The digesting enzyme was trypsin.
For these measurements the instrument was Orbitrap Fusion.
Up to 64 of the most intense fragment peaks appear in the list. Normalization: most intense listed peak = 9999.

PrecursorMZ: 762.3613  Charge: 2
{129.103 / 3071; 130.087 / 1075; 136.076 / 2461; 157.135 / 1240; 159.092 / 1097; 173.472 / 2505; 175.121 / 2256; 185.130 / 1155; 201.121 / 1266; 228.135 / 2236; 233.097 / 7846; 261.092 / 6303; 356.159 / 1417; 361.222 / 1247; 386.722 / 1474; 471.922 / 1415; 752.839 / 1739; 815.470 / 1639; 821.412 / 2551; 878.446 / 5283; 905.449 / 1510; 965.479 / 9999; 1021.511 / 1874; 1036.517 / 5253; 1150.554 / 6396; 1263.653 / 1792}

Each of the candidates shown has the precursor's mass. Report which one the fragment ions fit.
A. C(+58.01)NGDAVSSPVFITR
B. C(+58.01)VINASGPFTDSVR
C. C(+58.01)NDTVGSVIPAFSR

B, C(+58.01)VINASGPFTDSVR. Tally of matched b and y ions: 1 for A, 8 for B and 1 for C.

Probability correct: 0.99
Fragment matches:
| m/z | ion |
|---|---|
| 175.121 | y1 |
| 361.222 | y3 |
| 878.446 | y8 |
| 965.479 | y9 |
| 1036.517 | y10 |
| 1150.554 | y11 |
| 1263.653 | y12 |
| 261.092 | b2 |
| 233.097 | a2 |
| 228.135 | internal IN |